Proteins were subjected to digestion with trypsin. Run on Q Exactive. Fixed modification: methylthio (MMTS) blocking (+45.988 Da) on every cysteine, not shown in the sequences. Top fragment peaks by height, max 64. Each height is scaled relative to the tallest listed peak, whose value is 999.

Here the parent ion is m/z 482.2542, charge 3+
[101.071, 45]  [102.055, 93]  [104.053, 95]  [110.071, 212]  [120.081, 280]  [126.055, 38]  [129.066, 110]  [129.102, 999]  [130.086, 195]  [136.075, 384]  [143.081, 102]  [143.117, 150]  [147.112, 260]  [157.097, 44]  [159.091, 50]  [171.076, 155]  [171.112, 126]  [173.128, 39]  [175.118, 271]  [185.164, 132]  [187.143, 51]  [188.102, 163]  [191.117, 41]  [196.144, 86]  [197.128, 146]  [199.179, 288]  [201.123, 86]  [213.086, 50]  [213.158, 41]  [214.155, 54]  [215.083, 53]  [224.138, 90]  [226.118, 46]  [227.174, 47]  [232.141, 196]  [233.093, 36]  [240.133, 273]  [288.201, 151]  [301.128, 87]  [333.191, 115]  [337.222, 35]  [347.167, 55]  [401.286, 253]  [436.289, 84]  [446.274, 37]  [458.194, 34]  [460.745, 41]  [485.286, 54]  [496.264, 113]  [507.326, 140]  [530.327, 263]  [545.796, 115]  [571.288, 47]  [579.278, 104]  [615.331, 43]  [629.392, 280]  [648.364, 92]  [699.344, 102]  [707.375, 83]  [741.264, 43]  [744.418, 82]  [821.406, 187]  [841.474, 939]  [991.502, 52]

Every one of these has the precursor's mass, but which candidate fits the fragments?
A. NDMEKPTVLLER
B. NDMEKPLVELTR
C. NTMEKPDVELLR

Selected: C, NTMEKPDVELLR. For the b and y ions, the match counts are 3 for A, 1 for B and 10 for C.

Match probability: 99%
Peak labels:
  175.118 y1
  288.201 y2
  401.286 y3
  530.327 y4
  629.392 y5
  744.418 y6
  841.474 y7
  485.286 y8(2+)
  615.331 y10(2+)
  579.278 b10(2+)
  188.102 a2
  102.055 E immonium
  104.053 M immonium